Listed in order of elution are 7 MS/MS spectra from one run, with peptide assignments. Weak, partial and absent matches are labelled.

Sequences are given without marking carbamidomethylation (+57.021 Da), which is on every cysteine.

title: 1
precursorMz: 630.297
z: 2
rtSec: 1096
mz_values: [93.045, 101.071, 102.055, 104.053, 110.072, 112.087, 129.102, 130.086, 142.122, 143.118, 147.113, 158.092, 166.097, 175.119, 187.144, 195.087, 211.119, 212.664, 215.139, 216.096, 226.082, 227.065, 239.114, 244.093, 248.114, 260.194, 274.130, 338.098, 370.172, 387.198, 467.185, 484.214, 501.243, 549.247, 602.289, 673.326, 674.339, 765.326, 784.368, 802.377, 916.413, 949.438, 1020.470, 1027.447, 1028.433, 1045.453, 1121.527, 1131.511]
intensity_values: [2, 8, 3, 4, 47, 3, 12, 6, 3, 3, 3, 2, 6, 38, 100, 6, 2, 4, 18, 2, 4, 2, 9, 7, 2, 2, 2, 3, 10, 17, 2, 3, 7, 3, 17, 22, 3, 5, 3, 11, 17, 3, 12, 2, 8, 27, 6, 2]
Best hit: no reliable match

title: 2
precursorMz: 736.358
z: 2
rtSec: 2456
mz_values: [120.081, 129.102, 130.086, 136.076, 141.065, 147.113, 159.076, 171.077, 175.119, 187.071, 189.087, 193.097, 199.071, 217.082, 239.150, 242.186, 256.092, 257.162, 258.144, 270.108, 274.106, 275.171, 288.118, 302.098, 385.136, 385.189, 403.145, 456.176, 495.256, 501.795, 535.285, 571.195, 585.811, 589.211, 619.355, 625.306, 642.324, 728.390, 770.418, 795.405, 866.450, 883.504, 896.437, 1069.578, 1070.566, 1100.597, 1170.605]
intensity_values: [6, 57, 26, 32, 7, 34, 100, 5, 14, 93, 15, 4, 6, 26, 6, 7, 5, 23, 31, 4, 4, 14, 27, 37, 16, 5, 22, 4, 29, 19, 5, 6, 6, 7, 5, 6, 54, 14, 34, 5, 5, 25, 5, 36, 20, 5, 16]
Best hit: DADTGT[+27.9949]LKFGYQK (fairly high)
PTMs: formylation on T6
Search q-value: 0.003
Residues whose order the peaks leave open: D1-A2, G5-T6, G10-Y11
Fragment assignments: y1 at 147.113, y2 at 275.171, y4 at 495.256, y5 at 642.324, y6 at 770.418, y7 at 883.504, y9 2+ at 535.285, y10 at 1170.605, y10 2+ at 585.811, b2 at 187.071, b3 at 302.098, b4 at 403.145, b6 at 589.211, y1-H2O at 129.102, y1-NH3 at 130.086, y2-H2O at 257.162, y2-NH3 at 258.144, b4-H2O at 385.136, b6-H2O at 571.195, a2 at 159.076, a3 at 274.106, DT-CO internal at 189.087, DT-H2O internal at 199.071, DT internal at 217.082, LK internal at 242.186, ADT-H2O internal at 270.108, ADT internal at 288.118, Imm-F at 120.081, Imm-Y at 136.076

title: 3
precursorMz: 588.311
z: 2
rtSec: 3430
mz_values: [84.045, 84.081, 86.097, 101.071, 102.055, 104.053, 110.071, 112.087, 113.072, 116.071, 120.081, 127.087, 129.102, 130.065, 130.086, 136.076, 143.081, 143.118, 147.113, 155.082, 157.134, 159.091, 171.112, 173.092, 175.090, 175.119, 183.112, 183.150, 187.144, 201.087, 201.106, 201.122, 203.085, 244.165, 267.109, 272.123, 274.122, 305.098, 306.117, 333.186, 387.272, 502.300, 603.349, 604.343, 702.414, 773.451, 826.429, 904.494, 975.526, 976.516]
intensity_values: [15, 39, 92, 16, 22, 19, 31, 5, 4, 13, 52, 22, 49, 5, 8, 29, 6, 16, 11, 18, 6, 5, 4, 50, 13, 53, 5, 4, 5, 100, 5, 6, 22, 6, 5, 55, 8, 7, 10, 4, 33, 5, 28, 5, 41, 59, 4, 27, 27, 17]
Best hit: unassigned

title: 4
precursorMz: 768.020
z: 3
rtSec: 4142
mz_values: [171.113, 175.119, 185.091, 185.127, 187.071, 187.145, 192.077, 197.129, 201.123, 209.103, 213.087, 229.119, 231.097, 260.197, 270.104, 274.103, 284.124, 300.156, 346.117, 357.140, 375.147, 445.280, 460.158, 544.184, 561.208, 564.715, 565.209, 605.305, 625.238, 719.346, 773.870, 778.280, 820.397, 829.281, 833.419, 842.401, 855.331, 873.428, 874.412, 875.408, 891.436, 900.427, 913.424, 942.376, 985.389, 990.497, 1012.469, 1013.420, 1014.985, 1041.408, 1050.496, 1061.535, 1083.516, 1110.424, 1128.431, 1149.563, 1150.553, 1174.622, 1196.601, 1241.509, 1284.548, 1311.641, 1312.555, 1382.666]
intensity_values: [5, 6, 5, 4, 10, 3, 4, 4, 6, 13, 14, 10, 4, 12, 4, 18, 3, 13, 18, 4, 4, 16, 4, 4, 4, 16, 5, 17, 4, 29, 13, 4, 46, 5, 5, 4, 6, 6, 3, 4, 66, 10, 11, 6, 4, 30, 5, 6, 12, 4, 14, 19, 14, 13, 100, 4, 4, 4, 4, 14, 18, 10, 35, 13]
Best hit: SGETEDSTIADLAVATNCGQIK plus a sodium ion in place of a proton (+21.982 Da), site not determined (fairly high)
Fragment assignments: y2 at 260.197, y4 at 445.280, y5 at 605.305, y6 at 719.346, y7 at 820.397, y8 at 891.436, y9 at 990.497, y10 at 1061.535, y11 at 1174.622, y19 2+ at 1014.985, b3 at 274.103, b4 at 375.147, b8 at 829.281, b9 at 942.376, b10 at 1013.420, b11 at 1128.431, b12 at 1241.509, b13 at 1312.555, y8-H2O at 873.428, y8-NH3 at 874.412, b4-H2O at 357.140, b11-H2O at 1110.424, a13 at 1284.548, AV internal at 171.113, IA internal at 185.127, GE internal at 187.071, DL-CO internal at 201.123, ET-H2O internal at 213.087, DL internal at 229.119, ET internal at 231.097, IAD internal at 300.156, CGQ internal at 346.117, NCGQ internal at 460.158, y8-NH3 isotope at 875.408

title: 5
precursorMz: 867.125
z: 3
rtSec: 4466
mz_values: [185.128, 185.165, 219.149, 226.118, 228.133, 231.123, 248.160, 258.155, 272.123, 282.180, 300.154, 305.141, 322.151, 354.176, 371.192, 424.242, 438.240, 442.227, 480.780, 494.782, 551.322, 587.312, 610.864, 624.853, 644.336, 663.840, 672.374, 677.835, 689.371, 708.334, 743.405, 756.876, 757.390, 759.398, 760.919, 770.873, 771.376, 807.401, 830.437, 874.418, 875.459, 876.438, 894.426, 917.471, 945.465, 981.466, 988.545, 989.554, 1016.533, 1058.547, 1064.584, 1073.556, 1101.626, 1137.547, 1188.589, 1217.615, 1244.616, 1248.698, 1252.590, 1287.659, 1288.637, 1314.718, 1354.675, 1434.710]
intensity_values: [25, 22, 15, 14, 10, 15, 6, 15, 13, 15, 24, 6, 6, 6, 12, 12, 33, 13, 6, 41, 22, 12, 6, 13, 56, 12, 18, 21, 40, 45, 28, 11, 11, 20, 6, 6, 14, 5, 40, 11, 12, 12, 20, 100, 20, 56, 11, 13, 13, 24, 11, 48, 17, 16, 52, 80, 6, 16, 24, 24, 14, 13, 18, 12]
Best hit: not identified

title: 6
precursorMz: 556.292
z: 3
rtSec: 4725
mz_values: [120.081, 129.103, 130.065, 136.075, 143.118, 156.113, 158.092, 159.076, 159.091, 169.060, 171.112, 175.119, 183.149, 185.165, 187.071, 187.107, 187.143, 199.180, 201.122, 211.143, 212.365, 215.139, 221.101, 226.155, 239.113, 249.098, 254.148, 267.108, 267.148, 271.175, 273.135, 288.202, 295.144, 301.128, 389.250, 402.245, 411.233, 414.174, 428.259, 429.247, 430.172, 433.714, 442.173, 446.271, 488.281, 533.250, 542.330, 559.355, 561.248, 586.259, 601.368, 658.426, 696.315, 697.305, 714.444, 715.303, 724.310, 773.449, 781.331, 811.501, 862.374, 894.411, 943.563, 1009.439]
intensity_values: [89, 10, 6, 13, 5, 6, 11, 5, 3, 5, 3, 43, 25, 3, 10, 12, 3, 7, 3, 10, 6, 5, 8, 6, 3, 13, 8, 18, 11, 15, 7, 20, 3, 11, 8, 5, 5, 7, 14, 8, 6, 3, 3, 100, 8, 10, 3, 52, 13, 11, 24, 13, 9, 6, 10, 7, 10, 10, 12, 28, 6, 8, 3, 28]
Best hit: not identified

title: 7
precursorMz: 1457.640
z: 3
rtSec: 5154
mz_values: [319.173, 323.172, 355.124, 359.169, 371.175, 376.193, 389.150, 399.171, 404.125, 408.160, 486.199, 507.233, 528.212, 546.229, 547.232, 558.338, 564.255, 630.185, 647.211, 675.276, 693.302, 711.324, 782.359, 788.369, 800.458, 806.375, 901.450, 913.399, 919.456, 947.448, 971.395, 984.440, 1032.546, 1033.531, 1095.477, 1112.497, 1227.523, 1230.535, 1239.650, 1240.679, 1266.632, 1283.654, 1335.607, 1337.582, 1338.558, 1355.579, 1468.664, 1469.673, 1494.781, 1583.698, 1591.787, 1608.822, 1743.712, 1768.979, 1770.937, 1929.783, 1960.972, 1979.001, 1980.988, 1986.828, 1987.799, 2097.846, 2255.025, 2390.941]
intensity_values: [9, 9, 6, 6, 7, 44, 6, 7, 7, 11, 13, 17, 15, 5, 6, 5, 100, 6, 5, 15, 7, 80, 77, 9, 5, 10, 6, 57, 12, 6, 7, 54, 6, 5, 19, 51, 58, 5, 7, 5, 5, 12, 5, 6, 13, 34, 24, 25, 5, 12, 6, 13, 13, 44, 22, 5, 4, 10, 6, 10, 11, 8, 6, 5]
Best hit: EGVMEFLLINHPLDCPICDQGGECDLQDQAMAFGMGGSR picked at isotope +3 (fairly high)
PTMs: only the fixed ones
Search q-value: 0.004
Residues whose order the peaks leave open: E1-E5, N10-H11, P12-D14, C15-I17, C18-Q20, G22-E23, G37-R39
Fragment assignments: y3 at 319.173, y4 at 376.193, y5 at 507.233, y6 at 564.255, y7 at 711.324, y8 at 782.359, y9 at 913.399, y10 at 984.440, y11 at 1112.497, y12 at 1227.523, y13 at 1355.579, y14 at 1468.664, y15 at 1583.698, y16 at 1743.712, y18 at 1929.783, y19 at 1986.828, b5 at 546.229, b6 at 693.302, b7 at 806.375, b8 at 919.456, b9 at 1032.546, b11 at 1283.654, b14 at 1608.822, b17 at 1979.001, y4-NH3 at 359.169, y6-NH3 at 547.232, y11-NH3 at 1095.477, y13-H2O at 1337.582, y13-NH3 at 1338.558, y20-NH3 at 2097.846, b4-H2O at 399.171, b5-H2O at 528.212, b6-H2O at 675.276, b7-H2O at 788.369, b8-H2O at 901.450, b11-NH3 at 1266.632, b14-NH3 at 1591.787, b17-H2O at 1960.972, CPI internal at 371.175, LDC internal at 389.150, CDQ internal at 404.125, MEF internal at 408.160, PLDC internal at 486.199, y14 isotope at 1469.673

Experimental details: Species of origin: Hyphomicrobium sp. MC8b. Conditions of this sample: strain: MC8b; material: cells; medium: mineral minimal medium; time: exponential phase; genome: PRJEB40967. Protein cleavage by trypsin. MS used: Q Exactive HF.